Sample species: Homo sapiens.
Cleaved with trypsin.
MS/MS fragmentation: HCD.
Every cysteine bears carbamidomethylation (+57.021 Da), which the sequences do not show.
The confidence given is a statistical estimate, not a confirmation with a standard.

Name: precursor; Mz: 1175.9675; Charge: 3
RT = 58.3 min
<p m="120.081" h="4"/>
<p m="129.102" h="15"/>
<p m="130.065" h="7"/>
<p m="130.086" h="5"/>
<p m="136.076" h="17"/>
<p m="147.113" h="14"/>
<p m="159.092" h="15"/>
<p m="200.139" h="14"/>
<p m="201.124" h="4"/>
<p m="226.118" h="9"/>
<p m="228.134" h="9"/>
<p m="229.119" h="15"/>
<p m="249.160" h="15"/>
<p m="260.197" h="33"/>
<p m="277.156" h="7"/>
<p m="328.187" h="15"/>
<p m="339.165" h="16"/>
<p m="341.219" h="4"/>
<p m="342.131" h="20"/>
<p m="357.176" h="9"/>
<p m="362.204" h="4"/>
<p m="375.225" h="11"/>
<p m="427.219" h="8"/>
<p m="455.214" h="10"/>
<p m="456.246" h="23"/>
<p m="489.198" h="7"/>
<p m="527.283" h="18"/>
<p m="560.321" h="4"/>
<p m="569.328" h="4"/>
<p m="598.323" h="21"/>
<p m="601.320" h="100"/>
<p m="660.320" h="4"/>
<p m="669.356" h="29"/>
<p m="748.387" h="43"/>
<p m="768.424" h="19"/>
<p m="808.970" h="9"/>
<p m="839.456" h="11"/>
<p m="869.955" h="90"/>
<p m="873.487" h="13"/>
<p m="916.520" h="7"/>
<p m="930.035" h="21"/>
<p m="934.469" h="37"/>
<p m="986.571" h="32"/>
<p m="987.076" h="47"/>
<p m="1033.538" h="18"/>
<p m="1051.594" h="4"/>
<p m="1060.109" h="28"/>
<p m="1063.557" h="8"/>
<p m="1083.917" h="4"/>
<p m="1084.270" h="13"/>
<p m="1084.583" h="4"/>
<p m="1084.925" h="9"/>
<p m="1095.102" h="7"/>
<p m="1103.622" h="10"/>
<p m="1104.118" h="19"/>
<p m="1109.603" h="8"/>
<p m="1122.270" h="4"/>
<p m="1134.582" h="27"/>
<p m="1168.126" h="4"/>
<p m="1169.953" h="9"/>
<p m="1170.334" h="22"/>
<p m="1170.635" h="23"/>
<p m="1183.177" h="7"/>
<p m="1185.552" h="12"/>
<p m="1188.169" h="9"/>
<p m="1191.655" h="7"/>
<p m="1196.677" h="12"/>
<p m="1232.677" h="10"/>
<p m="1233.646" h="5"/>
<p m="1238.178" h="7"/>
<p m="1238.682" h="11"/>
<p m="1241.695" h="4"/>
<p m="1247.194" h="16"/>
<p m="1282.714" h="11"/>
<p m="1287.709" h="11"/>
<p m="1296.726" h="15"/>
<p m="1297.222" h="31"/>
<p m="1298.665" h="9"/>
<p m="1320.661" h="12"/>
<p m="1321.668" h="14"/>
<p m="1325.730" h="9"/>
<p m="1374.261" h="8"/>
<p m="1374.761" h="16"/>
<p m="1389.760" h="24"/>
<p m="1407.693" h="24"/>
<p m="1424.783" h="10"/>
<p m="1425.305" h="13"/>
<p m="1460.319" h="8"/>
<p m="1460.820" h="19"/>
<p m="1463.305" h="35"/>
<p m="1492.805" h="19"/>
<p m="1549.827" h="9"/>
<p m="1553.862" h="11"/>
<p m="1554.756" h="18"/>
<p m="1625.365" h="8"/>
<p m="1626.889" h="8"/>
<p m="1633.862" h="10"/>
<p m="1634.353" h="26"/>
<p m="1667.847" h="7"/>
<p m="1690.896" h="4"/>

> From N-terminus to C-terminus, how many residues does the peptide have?
30 residues.

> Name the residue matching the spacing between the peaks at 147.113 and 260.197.
A difference of 113.084 is observed; it matches leucine or isoleucine (L/I), residue mass 113.084.

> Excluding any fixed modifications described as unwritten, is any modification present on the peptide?
No, none.

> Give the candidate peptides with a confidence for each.
YLGSWATGKVKGRVIEILFSWTVWFPEDIK, 0.99

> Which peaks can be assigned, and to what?
immonium F (120.081); y1-H2O (129.102); y1-NH3 (130.086); immonium Y (136.076); y1 (147.113); immonium W (159.092); internal TV (201.124); internal DI (229.119); a2 (249.160); y2 (260.197); b2 (277.156); internal PED (342.131); y3 (375.225); internal PEDI (455.214); internal FPED (489.198); y5 (601.320); b6-H2O (660.320); y6 (748.387); b15++ (808.970); b16++ (873.487); b17++ (930.035); y7 (934.469); b18++ (986.571); b18++ 13C (987.076); y8 (1033.538); b19-NH3++ (1051.594); b19++ (1060.109); b10 (1063.557); y28+++ (1083.917); b20-NH3++ (1095.102); b20++ (1103.622); b20++ 13C (1104.118); y9 (1134.582); y19++ (1168.126); precursor-H2O+++ (1169.953); b11 (1191.655); b21++ (1196.677); b22-H2O++ (1238.178); b22-NH3++ (1238.682); b22++ (1247.194); b23-H2O++ (1287.709); b23++ (1296.726); b23++ 13C (1297.222); y10 (1320.661); y10 13C (1321.668); y23++ (1374.261); y23++ 13C (1374.761); b24++ (1389.760); y11 (1407.693); y24++ (1424.783); y25++ (1460.319); y25++ 13C (1460.820); b25++ (1463.305); y12 (1554.756); y28++ (1625.365); b28++ (1633.862); b28++ 13C (1634.353); y13 (1667.847)